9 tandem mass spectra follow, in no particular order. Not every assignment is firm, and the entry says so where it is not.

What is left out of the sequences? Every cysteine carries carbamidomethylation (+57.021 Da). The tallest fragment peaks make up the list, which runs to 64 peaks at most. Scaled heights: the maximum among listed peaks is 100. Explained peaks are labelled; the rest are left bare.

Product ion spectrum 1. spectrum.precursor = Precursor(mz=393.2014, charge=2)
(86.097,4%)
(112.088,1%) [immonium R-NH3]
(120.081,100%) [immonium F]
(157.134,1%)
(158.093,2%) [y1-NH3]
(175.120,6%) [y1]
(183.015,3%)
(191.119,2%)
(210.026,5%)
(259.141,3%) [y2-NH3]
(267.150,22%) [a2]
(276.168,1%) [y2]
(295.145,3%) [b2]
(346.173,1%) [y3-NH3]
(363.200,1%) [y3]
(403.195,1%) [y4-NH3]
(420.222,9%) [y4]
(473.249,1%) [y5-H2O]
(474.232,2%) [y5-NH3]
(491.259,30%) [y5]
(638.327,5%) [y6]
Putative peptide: FFAGSTR (confidence 0.99)
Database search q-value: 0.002
Neutral mass: 784.388 Da

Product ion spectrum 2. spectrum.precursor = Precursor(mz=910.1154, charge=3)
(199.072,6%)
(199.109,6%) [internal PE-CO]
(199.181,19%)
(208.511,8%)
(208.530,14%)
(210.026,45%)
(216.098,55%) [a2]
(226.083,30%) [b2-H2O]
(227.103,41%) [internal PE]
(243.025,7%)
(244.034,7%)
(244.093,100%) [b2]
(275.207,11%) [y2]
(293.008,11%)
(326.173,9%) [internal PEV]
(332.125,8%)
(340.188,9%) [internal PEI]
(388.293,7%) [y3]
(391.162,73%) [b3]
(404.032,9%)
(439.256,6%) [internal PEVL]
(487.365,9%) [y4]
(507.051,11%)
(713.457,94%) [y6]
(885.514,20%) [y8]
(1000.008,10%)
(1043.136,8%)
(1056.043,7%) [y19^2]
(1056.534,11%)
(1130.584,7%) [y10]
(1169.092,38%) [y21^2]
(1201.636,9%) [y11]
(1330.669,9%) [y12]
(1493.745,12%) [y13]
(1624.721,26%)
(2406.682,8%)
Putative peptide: NEFPEISTTSKYEANMGDPEVLKK at M+1 (confidence 0.99)
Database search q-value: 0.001
Neutral mass: 2727.324 Da (M+1 peak)

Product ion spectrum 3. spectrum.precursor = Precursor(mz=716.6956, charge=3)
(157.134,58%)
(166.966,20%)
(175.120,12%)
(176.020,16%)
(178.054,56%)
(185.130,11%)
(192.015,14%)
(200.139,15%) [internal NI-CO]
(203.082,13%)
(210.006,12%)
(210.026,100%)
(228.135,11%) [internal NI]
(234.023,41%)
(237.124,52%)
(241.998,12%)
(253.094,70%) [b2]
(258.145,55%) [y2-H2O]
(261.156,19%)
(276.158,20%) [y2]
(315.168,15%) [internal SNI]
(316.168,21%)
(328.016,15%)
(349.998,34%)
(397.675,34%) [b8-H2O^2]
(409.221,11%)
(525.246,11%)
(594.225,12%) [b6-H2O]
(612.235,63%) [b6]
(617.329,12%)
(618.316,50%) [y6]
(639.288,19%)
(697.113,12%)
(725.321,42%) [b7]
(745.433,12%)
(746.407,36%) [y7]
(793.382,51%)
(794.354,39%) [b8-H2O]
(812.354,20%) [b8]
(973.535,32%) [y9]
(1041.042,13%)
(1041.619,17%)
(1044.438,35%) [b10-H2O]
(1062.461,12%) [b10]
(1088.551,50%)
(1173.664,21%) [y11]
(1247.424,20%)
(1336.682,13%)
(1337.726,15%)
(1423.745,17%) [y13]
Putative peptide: HDSASNISYSLNIKGLGN[Deamidated]EK (confidence 0.90)
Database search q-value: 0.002
Neutral mass: 2147.065 Da

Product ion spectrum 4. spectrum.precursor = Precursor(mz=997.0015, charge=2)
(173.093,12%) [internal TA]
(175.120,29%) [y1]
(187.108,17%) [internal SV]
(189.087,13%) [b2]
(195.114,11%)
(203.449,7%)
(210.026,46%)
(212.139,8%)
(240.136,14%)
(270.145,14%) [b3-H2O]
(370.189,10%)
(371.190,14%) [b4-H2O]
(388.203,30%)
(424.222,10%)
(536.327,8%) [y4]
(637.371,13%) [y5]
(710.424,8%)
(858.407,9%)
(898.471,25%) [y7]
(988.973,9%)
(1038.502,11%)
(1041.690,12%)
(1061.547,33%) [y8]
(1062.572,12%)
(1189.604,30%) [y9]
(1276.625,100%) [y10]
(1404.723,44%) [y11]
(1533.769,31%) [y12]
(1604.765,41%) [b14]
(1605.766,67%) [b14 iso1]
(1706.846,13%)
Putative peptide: TSVTAEKSQYFNTFTLR (confidence 0.99)
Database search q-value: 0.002
Neutral mass: 1991.988 Da

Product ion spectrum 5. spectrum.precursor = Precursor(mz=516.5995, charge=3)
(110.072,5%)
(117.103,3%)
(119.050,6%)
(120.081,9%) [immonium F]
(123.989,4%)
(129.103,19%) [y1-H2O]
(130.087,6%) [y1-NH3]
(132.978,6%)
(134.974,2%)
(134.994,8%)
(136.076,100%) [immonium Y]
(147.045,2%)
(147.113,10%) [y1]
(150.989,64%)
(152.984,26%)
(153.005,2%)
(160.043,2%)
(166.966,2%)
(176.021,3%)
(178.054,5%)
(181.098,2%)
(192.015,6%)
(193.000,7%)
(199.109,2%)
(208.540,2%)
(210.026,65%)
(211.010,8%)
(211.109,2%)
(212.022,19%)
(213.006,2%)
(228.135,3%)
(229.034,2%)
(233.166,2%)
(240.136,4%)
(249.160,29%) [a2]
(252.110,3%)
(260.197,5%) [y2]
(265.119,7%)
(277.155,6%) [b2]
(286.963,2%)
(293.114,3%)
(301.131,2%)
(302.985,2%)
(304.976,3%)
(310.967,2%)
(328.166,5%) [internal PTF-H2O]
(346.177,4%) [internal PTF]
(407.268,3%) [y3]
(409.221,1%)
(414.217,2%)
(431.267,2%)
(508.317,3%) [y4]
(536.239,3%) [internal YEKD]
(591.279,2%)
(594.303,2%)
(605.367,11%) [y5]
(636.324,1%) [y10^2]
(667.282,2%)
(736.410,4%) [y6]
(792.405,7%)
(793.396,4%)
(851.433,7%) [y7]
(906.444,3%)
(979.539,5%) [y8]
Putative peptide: YLYEKDMPTFIK (confidence 0.99)
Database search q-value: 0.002
Neutral mass: 1546.777 Da

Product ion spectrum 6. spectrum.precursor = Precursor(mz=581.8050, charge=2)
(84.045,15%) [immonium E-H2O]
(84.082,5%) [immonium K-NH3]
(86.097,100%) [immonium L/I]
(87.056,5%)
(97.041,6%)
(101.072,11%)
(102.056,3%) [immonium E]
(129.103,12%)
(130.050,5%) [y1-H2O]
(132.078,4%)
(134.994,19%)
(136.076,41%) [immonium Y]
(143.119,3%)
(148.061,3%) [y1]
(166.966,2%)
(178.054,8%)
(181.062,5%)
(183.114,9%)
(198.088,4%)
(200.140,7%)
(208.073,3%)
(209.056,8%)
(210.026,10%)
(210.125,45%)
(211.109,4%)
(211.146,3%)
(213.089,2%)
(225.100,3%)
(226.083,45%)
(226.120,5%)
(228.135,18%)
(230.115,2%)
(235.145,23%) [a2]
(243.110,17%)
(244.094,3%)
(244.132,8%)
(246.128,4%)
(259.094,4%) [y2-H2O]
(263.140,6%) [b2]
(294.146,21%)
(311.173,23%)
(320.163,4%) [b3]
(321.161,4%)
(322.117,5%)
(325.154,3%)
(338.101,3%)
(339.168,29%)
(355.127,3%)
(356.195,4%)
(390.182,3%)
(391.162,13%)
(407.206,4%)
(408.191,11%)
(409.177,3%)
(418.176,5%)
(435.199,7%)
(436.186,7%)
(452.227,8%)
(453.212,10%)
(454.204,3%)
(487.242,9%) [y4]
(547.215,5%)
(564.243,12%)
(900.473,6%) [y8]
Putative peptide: VYGIDKPLEE (confidence 0.55)
Neutral mass: 1161.595 Da

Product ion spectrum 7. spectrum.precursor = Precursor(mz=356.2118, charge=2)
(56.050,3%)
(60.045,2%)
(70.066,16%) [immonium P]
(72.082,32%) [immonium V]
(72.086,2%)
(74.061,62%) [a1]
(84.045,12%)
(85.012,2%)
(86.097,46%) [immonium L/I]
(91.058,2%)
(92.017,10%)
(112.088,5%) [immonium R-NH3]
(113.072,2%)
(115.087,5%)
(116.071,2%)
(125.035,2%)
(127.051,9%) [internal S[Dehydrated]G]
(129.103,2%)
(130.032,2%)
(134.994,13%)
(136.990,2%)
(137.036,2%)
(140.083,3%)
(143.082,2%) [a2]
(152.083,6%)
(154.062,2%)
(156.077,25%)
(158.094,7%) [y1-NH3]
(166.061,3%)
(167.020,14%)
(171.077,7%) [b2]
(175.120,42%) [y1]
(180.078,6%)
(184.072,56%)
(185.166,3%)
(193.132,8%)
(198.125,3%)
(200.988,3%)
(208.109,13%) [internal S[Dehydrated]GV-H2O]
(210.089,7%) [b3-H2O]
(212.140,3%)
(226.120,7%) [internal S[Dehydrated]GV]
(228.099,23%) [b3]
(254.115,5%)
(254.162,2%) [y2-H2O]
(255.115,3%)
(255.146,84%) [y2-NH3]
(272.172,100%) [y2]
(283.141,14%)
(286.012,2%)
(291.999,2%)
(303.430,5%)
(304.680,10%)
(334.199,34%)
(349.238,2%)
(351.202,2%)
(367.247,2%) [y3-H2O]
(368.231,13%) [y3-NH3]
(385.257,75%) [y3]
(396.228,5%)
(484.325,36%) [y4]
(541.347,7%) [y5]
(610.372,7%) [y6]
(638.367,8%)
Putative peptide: TS[Dehydrated]GVLPR (confidence 0.45); or T[Dehydrated]SGVLPR (confidence 0.45)
Positional isomers that this scan does not fully resolve.
Neutral mass: 710.409 Da

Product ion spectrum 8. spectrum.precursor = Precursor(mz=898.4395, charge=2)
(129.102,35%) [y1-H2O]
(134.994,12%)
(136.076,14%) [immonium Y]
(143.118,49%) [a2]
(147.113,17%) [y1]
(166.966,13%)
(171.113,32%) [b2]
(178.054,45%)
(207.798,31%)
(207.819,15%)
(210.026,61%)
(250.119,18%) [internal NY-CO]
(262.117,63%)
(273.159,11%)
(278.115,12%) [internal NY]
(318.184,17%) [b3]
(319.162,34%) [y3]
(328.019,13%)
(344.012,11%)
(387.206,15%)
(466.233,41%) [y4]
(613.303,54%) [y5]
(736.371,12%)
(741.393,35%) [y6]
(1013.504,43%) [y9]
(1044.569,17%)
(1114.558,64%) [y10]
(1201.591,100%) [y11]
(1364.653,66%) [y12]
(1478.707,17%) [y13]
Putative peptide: GLFNYSTGSQKFFGDK (confidence 0.99)
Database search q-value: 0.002
Neutral mass: 1794.864 Da

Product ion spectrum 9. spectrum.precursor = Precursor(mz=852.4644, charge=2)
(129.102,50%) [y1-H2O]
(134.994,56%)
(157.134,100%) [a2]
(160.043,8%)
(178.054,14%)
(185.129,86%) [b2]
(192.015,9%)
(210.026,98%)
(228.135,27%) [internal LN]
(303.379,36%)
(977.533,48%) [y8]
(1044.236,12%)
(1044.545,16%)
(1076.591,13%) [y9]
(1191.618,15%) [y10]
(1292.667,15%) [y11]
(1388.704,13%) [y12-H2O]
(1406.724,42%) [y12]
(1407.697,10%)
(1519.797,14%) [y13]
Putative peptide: AILNTDVKSYD[Dehydrated]EIIK (confidence 0.15); or AILNTDVKS[Dehydrated]YDEIIK (confidence 0.10); or AILNTDVKSYDE[Dehydrated]IIK (confidence 0.10)
Positional isomers that this scan does not fully resolve.
Neutral mass: 1702.914 Da

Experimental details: The sample was digested using trypsin. Which instrument and fragmentation? Q Exactive HF and HCD.